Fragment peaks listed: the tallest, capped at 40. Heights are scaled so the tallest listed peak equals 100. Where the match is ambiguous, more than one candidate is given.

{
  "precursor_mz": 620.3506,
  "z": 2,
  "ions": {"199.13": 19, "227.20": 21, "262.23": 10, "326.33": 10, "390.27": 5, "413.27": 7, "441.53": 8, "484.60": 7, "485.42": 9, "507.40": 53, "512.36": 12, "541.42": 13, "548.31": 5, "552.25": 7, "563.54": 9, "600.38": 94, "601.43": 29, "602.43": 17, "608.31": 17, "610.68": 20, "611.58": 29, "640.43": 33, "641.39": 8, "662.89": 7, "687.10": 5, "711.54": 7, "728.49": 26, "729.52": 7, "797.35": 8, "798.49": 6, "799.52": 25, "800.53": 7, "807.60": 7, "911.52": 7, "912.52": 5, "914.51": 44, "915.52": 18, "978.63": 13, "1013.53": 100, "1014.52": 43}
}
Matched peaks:
262.23  y2 +DK
390.27  y3 +Q
600.38  y5 +PL
728.49  y6 +Q
799.52  y7 +A
914.51  y8 +D
1013.53  y9 +V
507.40  y9++
227.20  b2 +LI
326.33  b3 +V
512.36  b5 +DA
640.43  b6 +Q
978.63  b9 +PLQ
485.42  y4-H2O
711.54  y6-NH3
199.13  a2
413.27  a4
611.58  parent-H2O++
601.43  y5 13C
641.39  b6 13C
729.52  y6 13C
800.53  y7 13C
915.52  y8 13C
1014.52  y9 13C
Possible sequences: {"LIVDAQPLQDK": "high"}
Modified residues: none
Calculated monoisotopic mass: 1238.6871 Da
Mass error: -0.3 ppm
Matched intensity: 81%
Bonds covered: 7 of 10
Order taken from the database: P7-L8, D10-K11

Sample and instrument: Organisms in this study: Bathymodiolus thermophilus and Bathymodiolus azoricus. Recorded for this sample: material: gill tissue. Cleaved with trypsin. Fragment tolerance: 0.5 m/z.